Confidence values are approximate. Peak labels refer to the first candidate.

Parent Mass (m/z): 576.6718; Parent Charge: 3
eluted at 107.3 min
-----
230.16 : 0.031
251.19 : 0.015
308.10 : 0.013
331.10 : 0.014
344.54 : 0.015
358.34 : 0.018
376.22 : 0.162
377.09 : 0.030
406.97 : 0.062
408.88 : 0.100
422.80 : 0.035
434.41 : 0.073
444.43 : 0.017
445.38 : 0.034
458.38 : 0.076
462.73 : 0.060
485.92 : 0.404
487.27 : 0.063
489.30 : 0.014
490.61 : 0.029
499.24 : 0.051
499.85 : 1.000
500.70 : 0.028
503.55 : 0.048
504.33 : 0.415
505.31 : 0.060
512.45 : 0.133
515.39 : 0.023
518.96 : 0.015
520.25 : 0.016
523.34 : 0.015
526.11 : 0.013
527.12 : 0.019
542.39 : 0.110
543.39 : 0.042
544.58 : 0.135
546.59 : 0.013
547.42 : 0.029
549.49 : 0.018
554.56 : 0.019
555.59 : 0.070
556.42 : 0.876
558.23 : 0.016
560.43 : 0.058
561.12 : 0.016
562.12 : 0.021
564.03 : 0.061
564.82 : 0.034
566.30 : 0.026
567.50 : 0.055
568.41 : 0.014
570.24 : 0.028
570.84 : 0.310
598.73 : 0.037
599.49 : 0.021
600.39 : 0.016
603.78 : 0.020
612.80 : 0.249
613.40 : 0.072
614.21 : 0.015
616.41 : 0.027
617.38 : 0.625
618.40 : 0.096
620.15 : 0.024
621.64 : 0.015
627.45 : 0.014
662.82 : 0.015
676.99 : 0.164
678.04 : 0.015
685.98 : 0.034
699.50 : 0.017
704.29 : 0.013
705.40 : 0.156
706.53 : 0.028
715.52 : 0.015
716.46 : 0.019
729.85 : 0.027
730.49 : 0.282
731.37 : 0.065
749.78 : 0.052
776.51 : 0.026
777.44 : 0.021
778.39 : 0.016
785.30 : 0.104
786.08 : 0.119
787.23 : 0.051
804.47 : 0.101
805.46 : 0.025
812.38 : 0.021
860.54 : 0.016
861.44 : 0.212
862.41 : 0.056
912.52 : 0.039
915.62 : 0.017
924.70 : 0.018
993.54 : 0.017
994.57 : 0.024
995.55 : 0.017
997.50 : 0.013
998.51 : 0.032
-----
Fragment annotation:
* 376.22 = y1 +K[TMT6plex]
* 504.33 = y2 +Q
* 617.38 = y3 +I
* 730.49 = y4 +L
* 512.45 = y7^2 +VGH
* 705.40 = b5
* 804.47 = b6 +V
* 861.44 = b7 +G
* 998.51 = b8 +H
* 499.85 = b8^2
* 556.42 = b9^2 +L
* 612.80 = b10^2 +I
* 676.99 = b11^2 +Q
* 487.27 = y2-NH3
* 570.84 = precursor-H2O^3
* 377.09 = y1+i
* 505.31 = y2+i
* 618.40 = y3+i
* 706.53 = b5+i
* 731.37 = y4+i
* 805.46 = b6+i
* 862.41 = b7+i
Matches:
- [TMT6plex]-TGSTEVGHLIQK[TMT6plex] (prob. 0.99)
Mods: a TMT 6/10/11-plex tag on the N-terminus and a TMT 6/10/11-plex tag on K12
Monoisotopic mass: 1726.9983 Da
Mass error: -2.8 ppm
Backbone bonds with an ion: 7 of 11
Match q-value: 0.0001
Species: Rattus norvegicus
Neutral mass: 1726.994 Da
Order not shown by the fragments: T1-E5

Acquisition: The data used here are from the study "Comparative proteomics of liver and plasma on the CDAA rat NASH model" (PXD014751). Sample organism: Rattus norvegicus. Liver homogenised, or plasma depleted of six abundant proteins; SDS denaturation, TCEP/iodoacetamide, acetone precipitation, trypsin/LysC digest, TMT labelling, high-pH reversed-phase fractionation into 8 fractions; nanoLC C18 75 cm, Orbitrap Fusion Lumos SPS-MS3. Sample details: strain: Han Wistar (RjHan:WI); time: 12 weeks on diet; diet: CDAA and CSAA animals mixed in one TMT plex. Proteins were cut into peptides with trypsin. MS instrument: Orbitrap Fusion Lumos | fragmentation: CID. Low-resolution MS/MS; allow 0.5 m/z on fragment masses.